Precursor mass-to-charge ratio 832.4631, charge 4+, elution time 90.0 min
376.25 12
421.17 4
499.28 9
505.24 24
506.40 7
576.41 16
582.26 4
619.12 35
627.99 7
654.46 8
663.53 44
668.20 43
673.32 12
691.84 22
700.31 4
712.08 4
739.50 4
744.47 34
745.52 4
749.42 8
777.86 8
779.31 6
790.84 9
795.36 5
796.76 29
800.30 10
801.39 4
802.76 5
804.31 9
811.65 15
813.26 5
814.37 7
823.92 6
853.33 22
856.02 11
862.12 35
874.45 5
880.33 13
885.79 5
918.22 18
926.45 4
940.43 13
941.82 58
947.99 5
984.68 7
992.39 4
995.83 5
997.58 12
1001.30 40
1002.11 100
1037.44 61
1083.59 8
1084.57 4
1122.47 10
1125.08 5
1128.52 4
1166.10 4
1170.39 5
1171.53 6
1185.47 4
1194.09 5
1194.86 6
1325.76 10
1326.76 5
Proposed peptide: [TMT6plex]-SGVAEAPVGSK[Acetyl]APSIDGK[TMT6plex]EELDLAEK[TMT6plex] (0.99)
Mods: a TMT 6/10/11-plex tag on the N-terminus, acetylation on K11, a TMT 6/10/11-plex tag on K18 and a TMT 6/10/11-plex tag on K26
Theoretical neutral mass: 3325.8226 Da
Mass error: +0.2 ppm
Explained intensity: 64%
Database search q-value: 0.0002
Protein: Bromodomain-containing protein 8 (BRD8, Q9H0E9)
Residues: 374-399
Organism: Homo sapiens
Precursor neutral mass: 3325.823 Da
Order not fixed by the main ion series: S1-E5, P7-V8, S14-I15, D16-D22
Fragment matches: y1 (376.25); b9^2 (499.28); y2 (505.24); y2+i (506.40); y3 (576.41); b11^2 (627.99); b12^2 (663.53); y14^3 (668.20); b5 (673.32); y15^3 (691.84); b13^2 (712.08); b6 (744.47); b6+i (745.52); y18^3 (796.76); y5 or b20^3 (804.31); y11^2 (853.33); y20-18^3 (856.02); y20^3 (862.12); b22^3 (880.33); b23^3 (918.22); b8 (940.43); b24^3 (941.82); b9 (997.58); y14^2 (1001.30); y15^2 (1037.44); y16^2 (1122.47); y18^2 (1194.09); b12 (1325.76); b12+i (1326.76)

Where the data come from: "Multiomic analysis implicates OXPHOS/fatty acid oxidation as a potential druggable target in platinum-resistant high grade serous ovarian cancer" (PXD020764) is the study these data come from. The sample originates from Homo sapiens. Sample conditions: material: cells; health: high grade serous ovarian cancer; extract: acetyl-lysine peptide enrichment (acetylome); multiplexed conditions: cell line pairs (platinum-sensitive and resistant), carboplatin 8 h, 24 h or vehicle, plus bridge channel. Proteolysis: trypsin. Mass spectrometer Orbitrap Fusion, fragmentation CID. MS2 resolution: low (0.5 m/z tolerance).